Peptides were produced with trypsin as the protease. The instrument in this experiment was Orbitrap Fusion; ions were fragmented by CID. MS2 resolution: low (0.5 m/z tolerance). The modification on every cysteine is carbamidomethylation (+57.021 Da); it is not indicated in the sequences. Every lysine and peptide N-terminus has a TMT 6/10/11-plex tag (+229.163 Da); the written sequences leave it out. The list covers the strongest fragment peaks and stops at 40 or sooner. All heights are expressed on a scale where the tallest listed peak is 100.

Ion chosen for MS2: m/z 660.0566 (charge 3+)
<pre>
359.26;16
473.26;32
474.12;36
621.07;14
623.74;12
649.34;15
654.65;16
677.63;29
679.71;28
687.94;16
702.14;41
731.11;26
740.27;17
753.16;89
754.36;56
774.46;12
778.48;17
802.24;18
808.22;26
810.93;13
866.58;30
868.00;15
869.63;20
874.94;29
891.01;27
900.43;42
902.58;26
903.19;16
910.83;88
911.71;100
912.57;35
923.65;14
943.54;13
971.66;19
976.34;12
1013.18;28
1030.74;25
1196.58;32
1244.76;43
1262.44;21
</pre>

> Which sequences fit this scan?
EDFLQLFNLRPK
Certainty: 90%

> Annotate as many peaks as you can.
359.26 (b1 or y1-NH3) | 473.26 (y2) | 474.12 (b2) | 621.07 (b3) | 679.71 (y9(2+)) | 753.16 (y10(2+)) | 802.24 (b11(2+)) | 810.93 (y11(2+)) | 1244.76 (y8)

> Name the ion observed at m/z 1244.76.
At m/z 1244.76 the ion is y8, which denotes the last 8 residues (QLFNLRPK), charge 1+.

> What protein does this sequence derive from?
Zinc finger protein 217 (ZNF217, O75362), residues 263 to 274.

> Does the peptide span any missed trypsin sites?
No.